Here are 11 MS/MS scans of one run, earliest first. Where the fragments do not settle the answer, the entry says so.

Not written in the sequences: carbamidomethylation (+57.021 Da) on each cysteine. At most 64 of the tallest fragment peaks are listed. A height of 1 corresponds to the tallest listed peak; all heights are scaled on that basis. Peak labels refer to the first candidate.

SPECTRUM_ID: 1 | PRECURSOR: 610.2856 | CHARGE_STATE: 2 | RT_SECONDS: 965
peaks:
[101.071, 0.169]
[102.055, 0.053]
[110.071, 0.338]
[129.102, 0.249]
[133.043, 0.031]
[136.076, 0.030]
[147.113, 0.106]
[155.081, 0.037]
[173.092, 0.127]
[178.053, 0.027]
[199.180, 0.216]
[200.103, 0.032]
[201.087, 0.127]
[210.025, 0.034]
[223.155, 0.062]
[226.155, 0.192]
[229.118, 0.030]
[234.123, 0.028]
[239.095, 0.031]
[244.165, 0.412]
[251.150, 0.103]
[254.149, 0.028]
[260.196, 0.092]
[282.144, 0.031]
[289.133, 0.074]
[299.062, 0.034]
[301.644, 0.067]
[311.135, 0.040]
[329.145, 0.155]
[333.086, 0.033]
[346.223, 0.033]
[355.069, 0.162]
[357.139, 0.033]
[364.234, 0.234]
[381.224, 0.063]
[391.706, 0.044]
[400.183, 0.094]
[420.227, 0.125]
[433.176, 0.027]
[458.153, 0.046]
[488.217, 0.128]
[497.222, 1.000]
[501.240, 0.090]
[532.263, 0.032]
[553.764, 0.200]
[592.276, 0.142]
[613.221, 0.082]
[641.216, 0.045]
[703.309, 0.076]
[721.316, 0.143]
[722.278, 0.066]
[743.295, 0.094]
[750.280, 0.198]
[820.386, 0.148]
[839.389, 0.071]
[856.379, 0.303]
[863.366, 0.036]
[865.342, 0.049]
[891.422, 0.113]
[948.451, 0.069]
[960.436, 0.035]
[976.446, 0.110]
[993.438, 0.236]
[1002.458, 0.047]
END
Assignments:
immonium Q: 101.071
immonium E: 102.055
immonium C(cam): 133.043
a(2)+: 173.092
b(2)+: 201.087
y(2)+: 260.196
b(3)-H2O+: 311.135
b(3)+: 329.145
GDC internal: 333.086
b(4)+: 400.183
y(3)+: 420.227
y(9)-H2O++: 501.240
y(5)+: 592.276
y(6)-H2O+: 703.309
y(6)+: 721.316
y(7)+: 820.386
y(8)+: 891.422
y(9)-NH3+: 1002.458
Match: AEQAVEGDCKI
Est. probability: 0.99

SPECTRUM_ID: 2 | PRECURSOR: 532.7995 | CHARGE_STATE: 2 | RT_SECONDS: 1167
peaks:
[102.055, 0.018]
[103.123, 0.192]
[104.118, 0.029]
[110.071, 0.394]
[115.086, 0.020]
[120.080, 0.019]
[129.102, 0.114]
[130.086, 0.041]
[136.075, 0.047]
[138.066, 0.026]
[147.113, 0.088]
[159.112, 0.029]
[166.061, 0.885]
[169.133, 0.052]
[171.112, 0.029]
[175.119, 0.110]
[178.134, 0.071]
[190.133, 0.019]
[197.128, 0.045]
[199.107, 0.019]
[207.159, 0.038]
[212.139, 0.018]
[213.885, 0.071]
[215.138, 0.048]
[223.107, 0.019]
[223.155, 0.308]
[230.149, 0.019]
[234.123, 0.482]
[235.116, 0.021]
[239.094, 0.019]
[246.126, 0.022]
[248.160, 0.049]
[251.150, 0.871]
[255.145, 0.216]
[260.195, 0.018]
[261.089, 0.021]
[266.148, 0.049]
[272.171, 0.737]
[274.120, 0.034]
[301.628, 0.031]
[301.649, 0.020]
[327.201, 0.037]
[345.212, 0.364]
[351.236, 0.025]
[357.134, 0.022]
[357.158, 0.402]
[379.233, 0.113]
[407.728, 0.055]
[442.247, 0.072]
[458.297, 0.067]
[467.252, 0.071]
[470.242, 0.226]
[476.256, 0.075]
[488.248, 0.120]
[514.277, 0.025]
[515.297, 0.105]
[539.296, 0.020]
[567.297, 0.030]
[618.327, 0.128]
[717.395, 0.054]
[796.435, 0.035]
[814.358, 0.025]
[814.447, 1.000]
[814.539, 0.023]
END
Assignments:
immonium H: 110.071
y(1)-H2O+: 129.102
y(1)-NH3+: 130.086
y(1)+: 147.113
PV-CO internal: 169.133
PT-CO internal: 171.112
PV internal: 197.128
PT internal: 199.107
a(2)+: 223.155
y(2)-H2O+: 230.149
HP internal: 235.116
CL-CO internal: 246.126
y(2)+: 248.160
b(2)+: 251.150
CL internal: 274.120
y(3)-H2O+: 327.201
y(3)+: 345.212
PVC internal: 357.158
y(7)++: 407.728
y(4)+: 458.297
y(8)-H2O++: 467.252
PVCL internal: 470.242
y(8)++: 476.256
PVCLP internal: 567.297
y(5)+: 618.327
y(6)+: 717.395
y(7)-H2O+: 796.435
y(7)+: 814.447
Match: IHPVCLPTK
Est. probability: 0.99

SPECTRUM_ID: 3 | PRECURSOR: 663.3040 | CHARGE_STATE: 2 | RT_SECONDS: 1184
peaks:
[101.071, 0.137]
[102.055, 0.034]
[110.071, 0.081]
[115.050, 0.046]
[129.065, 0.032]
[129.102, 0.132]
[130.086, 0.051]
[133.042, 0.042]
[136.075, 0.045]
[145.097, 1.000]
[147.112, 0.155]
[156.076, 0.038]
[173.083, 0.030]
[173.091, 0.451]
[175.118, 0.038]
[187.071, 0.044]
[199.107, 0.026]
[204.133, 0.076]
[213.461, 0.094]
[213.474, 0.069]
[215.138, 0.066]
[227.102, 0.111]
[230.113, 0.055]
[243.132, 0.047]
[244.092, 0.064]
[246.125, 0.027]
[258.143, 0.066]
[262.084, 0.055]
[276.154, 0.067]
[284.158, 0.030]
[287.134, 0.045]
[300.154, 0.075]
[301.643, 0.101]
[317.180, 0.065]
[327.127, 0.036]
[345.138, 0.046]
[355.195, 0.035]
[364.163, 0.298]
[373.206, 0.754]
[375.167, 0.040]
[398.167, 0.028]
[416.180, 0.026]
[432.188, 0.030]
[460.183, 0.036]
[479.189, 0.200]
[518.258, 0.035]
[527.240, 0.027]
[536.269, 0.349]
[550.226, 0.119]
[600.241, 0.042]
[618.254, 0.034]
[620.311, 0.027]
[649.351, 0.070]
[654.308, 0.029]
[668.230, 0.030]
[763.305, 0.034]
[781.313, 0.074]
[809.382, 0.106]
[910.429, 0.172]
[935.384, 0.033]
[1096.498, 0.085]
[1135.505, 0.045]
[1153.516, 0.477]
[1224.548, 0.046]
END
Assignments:
AG-CO internal: 101.071
immonium E: 102.055
GG internal: 115.050
AG internal: 129.065
y(1)-H2O+: 129.102
y(1)-NH3+: 130.086
immonium C(cam): 133.042
immonium Y: 136.075
a(2)+: 145.097
y(1)+: 147.112
b(2)+: 173.091
GE internal: 187.071
PE-CO internal: 199.107
PE internal: 227.102
b(3)+: 230.113
GGE internal: 244.092
y(2)-H2O+: 258.143
TC internal: 262.084
y(2)+: 276.154
b(4)+: 287.134
GGET internal: 345.138
y(3)-H2O+: 355.195
y(3)+: 373.206
TCI internal: 375.167
b(5)-H2O+: 398.167
b(5)+: 416.180
y(4)-H2O+: 518.258
y(4)+: 536.269
y(5)+: 649.351
y(6)+: 809.382
y(7)+: 910.429
b(9)-H2O+: 935.384
y(9)+: 1096.498
y(10)-H2O+: 1135.505
y(10)+: 1153.516
y(11)+: 1224.548
Match: TAGGETCIYPEK
Est. probability: 0.99

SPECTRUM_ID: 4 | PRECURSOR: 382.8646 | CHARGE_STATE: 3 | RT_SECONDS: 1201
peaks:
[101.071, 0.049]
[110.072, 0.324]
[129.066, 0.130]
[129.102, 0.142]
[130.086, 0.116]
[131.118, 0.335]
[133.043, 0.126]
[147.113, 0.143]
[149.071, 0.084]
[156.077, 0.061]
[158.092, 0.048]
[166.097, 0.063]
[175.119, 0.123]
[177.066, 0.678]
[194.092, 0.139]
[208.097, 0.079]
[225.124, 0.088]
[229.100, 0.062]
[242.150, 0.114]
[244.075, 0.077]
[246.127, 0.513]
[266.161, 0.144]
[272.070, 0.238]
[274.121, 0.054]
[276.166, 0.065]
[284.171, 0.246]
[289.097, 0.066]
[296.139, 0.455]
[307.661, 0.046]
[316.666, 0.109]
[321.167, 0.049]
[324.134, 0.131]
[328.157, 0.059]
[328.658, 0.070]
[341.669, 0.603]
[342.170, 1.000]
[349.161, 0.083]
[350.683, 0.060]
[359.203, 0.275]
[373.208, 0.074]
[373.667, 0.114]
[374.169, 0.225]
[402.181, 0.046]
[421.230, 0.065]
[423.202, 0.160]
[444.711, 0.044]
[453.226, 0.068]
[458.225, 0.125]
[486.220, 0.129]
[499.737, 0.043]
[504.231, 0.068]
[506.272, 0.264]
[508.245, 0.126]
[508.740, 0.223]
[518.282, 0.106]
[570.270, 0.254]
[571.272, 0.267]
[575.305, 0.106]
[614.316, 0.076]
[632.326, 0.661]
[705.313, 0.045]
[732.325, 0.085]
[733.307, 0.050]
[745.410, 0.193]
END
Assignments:
immonium Q: 101.071
immonium H: 110.072
y(1)-H2O+: 129.102
y(1)-NH3+: 130.086
immonium C(cam): 133.043
y(1)+: 147.113
b(2)-NH3+: 225.124
b(2)+: 242.150
y(2)-H2O+: 266.161
y(2)+: 284.171
y(6)++: 316.666
GGPH internal: 349.161
y(7)++: 373.208
b(3)+: 402.181
y(3)+: 421.230
y(8)-NH3++: 444.711
y(8)++: 453.226
y(9)-NH3++: 508.740
y(4)+: 518.282
y(5)+: 575.305
y(6)+: 632.326
y(7)+: 745.410
Match: LQCLGGPHHK
Est. probability: 0.99

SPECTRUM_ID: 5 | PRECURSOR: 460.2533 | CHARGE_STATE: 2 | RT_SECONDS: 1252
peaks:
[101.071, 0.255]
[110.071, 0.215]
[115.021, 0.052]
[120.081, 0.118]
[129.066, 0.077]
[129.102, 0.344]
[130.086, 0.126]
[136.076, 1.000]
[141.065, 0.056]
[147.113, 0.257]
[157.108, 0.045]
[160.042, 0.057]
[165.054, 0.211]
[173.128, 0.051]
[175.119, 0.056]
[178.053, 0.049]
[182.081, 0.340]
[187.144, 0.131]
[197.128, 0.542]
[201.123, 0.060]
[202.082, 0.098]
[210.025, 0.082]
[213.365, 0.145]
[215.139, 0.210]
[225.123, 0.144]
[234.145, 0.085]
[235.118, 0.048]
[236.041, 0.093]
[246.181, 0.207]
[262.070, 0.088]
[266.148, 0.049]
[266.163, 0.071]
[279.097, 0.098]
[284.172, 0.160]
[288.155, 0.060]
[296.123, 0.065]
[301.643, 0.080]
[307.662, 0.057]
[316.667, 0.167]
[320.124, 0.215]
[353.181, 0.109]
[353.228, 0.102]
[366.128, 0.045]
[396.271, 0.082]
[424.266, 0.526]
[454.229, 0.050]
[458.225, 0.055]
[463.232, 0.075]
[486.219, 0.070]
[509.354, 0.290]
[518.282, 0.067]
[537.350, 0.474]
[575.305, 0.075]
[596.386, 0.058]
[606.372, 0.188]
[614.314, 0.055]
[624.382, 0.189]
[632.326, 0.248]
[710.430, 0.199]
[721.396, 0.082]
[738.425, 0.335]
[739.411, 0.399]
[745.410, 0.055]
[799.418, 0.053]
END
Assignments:
immonium Y: 136.076
y(1)+: 182.081
y(2)-NH3+: 279.097
y(2)+: 296.123
b(3)+: 353.228
y(3)-NH3+: 366.128
a(4)+: 396.271
b(4)+: 424.266
a(5)+: 509.354
b(5)+: 537.350
a(6)+: 596.386
b(6)-H2O+: 606.372
b(6)+: 624.382
a(7)+: 710.430
b(7)-NH3+: 721.396
b(7)+: 738.425
Match: RPVALSNY
Est. probability: 0.99

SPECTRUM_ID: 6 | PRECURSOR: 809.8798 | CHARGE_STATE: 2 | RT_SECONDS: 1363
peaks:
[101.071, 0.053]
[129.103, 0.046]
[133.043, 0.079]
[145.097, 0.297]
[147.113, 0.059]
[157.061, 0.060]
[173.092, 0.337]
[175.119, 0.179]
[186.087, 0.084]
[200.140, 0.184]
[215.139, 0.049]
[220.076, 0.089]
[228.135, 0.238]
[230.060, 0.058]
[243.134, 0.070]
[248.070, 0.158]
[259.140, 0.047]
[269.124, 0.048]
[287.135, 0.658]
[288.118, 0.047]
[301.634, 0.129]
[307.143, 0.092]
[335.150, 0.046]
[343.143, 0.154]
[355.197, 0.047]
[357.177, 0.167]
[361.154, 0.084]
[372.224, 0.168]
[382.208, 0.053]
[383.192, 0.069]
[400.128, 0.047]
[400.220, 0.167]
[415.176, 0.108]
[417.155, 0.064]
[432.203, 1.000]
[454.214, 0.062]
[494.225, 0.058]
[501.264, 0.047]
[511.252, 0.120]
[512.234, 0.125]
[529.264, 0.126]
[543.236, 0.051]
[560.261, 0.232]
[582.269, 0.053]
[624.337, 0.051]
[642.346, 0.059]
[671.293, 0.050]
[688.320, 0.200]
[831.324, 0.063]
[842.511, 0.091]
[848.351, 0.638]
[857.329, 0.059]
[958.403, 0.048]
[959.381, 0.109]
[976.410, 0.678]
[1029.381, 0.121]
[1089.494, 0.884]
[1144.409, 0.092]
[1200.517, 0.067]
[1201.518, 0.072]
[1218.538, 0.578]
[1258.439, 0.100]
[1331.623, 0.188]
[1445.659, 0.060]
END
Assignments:
immonium Q: 101.071
immonium C(cam): 133.043
a(2)+: 145.097
b(2)+: 173.092
y(1)+: 175.119
AN internal: 186.087
NL-CO internal: 200.140
LE-CO internal: 215.139
NL internal: 228.135
LE internal: 243.134
a(3)+: 259.140
b(3)-H2O+: 269.124
b(3)+: 287.135
y(2)+: 335.150
NLE internal: 357.177
a(4)+: 372.224
b(4)-H2O+: 382.208
b(4)-NH3+: 383.192
b(4)+: 400.220
y(3)-NH3+: 415.176
QCQ internal: 417.155
y(3)+: 432.203
a(5)+: 501.264
b(5)-H2O+: 511.252
b(5)-NH3+: 512.234
b(5)+: 529.264
y(4)-NH3+: 543.236
y(4)+: 560.261
b(6)-H2O+: 624.337
b(6)+: 642.346
y(5)-NH3+: 671.293
y(5)+: 688.320
y(6)-NH3+: 831.324
y(6)+: 848.351
y(7)-NH3+: 959.381
y(7)+: 976.410
y(8)+: 1089.494
y(9)-H2O+: 1200.517
y(9)-NH3+: 1201.518
y(9)+: 1218.538
y(10)+: 1331.623
y(11)+: 1445.659
Match: TANLELQCQQPCR isolated at M+1
Est. probability: 0.99

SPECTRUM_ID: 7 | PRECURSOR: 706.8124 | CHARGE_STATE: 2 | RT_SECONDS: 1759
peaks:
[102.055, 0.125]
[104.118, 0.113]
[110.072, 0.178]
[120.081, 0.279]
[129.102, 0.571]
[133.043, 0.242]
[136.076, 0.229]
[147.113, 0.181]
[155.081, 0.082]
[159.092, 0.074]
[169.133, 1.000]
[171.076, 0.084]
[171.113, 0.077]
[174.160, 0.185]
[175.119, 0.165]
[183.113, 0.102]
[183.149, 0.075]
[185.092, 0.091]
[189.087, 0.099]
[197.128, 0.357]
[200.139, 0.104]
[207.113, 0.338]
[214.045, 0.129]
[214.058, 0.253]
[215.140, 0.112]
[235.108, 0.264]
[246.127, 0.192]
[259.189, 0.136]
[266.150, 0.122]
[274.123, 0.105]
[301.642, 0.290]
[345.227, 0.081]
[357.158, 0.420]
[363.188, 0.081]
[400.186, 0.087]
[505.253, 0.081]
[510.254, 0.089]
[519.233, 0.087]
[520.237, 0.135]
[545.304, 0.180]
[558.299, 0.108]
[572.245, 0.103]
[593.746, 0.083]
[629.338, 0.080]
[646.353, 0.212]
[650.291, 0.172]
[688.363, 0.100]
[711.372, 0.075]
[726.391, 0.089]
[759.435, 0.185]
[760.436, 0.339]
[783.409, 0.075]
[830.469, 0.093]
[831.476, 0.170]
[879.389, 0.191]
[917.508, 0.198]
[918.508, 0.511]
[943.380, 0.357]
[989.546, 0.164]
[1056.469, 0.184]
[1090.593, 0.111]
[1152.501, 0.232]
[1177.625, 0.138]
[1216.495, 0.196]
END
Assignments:
immonium F: 120.081
y(1)-H2O+: 129.102
immonium C(cam): 133.043
y(1)+: 147.113
a(2)+: 169.133
b(2)+: 197.128
b(3)+: 357.158
y(3)+: 363.188
y(4)+: 510.254
y(8)-CH4SO+: 879.389
y(8)+: 943.380
y(9)+: 1056.469
y(10)-CH4SO+: 1152.501
y(10)+: 1216.495
Match: PVCIGNM(+15.99)DFTDK
Est. probability: 0.99

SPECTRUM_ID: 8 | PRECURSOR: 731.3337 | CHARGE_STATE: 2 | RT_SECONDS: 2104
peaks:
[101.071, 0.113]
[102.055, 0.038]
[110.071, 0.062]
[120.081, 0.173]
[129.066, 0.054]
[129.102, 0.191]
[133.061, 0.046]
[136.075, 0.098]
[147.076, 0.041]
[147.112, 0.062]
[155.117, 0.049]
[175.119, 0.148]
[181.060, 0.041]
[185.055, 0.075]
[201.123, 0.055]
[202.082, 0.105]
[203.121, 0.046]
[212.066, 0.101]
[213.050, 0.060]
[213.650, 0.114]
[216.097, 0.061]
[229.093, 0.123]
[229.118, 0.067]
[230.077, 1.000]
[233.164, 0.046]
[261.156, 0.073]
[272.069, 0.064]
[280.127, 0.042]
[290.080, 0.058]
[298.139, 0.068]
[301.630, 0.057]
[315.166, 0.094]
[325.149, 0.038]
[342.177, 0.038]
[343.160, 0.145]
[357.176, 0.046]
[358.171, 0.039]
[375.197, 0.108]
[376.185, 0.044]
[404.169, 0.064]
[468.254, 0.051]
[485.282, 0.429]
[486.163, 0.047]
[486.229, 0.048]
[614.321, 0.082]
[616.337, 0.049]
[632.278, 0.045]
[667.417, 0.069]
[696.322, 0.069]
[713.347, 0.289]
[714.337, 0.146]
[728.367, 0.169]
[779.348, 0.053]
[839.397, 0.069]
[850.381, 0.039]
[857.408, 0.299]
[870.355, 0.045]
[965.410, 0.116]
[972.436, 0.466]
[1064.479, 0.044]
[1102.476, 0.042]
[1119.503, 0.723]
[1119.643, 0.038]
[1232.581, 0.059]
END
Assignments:
immonium E: 102.055
immonium F: 120.081
y(1)+: 175.119
a(2)+: 202.082
b(2)-H2O+: 212.066
b(2)-NH3+: 213.050
b(2)+: 230.077
a(3)+: 315.166
b(3)-H2O+: 325.149
b(3)+: 343.160
IFD internal: 376.185
y(4)-NH3+: 468.254
y(4)+: 485.282
y(5)+: 614.321
y(6)+: 728.367
y(7)-H2O+: 839.397
y(7)+: 857.408
y(8)+: 972.436
y(9)-NH3+: 1102.476
y(9)+: 1119.503
y(10)+: 1232.581
Match: N(+0.98)NIFDENEPNVR
Est. probability: 0.60
Other possibilities: NN(+0.98)IFDENEPNVR 0.40
Positional isomers that this scan does not fully resolve.

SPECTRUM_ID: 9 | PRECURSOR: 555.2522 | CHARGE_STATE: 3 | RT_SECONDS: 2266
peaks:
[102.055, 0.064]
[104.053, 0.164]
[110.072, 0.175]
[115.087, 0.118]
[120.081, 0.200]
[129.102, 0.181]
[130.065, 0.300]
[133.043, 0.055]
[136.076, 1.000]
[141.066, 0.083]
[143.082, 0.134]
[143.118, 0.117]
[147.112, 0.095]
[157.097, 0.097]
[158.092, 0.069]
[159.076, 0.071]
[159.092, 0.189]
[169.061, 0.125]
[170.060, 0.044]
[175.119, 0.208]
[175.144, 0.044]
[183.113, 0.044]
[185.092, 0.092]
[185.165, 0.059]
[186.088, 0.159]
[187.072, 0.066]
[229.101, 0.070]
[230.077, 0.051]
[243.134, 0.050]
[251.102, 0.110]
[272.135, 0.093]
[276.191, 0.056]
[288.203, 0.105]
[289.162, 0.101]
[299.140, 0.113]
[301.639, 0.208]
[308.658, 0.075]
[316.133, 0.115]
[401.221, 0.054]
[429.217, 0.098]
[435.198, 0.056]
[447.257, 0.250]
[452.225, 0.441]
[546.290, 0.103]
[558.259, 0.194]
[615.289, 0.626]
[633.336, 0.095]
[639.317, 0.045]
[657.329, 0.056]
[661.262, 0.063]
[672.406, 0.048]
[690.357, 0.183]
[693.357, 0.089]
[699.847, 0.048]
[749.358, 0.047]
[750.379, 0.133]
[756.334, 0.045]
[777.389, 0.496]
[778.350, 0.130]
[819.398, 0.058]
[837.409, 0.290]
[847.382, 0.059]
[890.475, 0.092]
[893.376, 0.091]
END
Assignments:
immonium E: 102.055
immonium M: 104.053
immonium Y: 136.076
a(2)+: 157.097
y(1)-NH3+: 158.092
y(1)+: 175.119
b(2)+: 185.092
PM internal: 229.101
NN(+0.98) internal: 230.077
IE internal: 243.134
y(2)-NH3+: 272.135
y(2)+: 289.162
b(3)+: 316.133
a(4)+: 401.221
b(4)+: 429.217
y(3)-NH3+: 435.198
y(3)+: 452.225
b(5)+: 558.259
y(4)+: 615.289
b(6)-H2O+: 639.317
b(6)+: 657.329
y(5)+: 778.350
y(6)+: 893.376
Match: SPMIEVNN(+0.98)YYYNR
Est. probability: 0.80
Other possibilities: SPMIEVN(+0.98)NYYYNR 0.05

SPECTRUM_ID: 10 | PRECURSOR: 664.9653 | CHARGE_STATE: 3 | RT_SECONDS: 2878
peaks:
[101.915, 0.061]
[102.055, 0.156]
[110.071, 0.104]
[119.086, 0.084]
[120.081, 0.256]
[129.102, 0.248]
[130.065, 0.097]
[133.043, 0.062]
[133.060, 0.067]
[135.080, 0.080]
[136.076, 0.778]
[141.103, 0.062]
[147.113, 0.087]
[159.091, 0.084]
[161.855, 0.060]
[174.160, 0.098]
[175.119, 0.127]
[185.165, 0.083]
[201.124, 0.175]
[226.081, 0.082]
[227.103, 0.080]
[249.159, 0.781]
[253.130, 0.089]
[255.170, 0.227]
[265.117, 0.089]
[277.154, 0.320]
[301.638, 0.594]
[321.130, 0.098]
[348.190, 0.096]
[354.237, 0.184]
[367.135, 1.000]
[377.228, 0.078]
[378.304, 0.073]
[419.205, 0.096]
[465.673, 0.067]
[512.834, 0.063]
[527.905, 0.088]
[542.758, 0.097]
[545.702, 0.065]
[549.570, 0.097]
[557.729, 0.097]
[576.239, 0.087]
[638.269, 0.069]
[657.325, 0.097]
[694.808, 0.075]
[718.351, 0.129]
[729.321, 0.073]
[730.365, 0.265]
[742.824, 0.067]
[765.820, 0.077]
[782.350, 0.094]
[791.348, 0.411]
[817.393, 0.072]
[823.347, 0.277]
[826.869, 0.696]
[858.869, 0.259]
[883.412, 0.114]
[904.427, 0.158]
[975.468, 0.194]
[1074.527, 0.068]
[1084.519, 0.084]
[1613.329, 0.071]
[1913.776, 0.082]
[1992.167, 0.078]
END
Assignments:
immonium E: 102.055
immonium F: 120.081
immonium C(cam): 133.043
immonium Y: 136.076
y(1)+: 175.119
a(2)+: 249.159
b(2)+: 277.154
b(3)+: 348.190
y(3)+: 419.205
y(10)++: 638.269
y(11)++: 694.808
b(6)+: 718.351
y(12)-H2O++: 765.820
y(6)+: 782.350
y(13)-CH4SO++: 791.348
y(13)++: 823.347
y(14)-CH4SO++: 826.869
y(14)++: 858.869
Match: YIAPCLDNELSEFPM(+15.99)R and a sodium ion in place of a proton (+21.982 Da), position not fixed by the fragments
Est. probability: 0.30
Other possibilities: YIAPCLDNELSEFP(+15.99)MR and a sodium ion in place of a proton (+21.982 Da), position not fixed by the fragments 0.10
Positional isomers that this scan does not fully resolve.

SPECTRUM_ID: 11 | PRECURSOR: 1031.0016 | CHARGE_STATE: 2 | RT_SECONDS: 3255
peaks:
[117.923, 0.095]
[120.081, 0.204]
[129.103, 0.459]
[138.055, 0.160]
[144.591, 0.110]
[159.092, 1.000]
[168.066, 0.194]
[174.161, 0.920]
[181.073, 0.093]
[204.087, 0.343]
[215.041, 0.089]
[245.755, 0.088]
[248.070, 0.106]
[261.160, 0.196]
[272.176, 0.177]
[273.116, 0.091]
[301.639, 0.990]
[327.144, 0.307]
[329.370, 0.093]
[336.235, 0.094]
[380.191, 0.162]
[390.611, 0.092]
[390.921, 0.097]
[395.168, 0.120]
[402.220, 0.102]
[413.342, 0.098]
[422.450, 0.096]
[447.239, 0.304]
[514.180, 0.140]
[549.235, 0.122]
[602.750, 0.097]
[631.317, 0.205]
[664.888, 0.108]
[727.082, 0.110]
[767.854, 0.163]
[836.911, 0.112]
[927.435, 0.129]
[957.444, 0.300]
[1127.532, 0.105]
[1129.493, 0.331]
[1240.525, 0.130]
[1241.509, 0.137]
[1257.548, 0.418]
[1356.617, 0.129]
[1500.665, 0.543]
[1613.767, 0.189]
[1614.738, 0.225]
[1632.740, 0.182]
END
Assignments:
immonium F: 120.081
immonium W: 159.092
b(2)+: 261.160
b(3)+: 447.239
y(6)+: 631.317
y(8)+: 957.444
y(10)+: 1129.493
y(11)-NH3+: 1240.525
y(11)+: 1257.548
y(12)+: 1356.617
y(14)+: 1500.665
y(15)+: 1613.767
Match: LFWLGSVQGDYYGEQAAR isolated at M+1
Est. probability: 0.90

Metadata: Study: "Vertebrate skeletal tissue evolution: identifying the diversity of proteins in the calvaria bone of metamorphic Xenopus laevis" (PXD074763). The sample is from Xenopus laevis. Recorded for this sample: material: calvaria bone (frontoparietal); time: stage NF60 (metamorphic tadpole). Protein digestion was performed with trypsin. Instrument and fragmentation method: Q Exactive HF-X, HCD.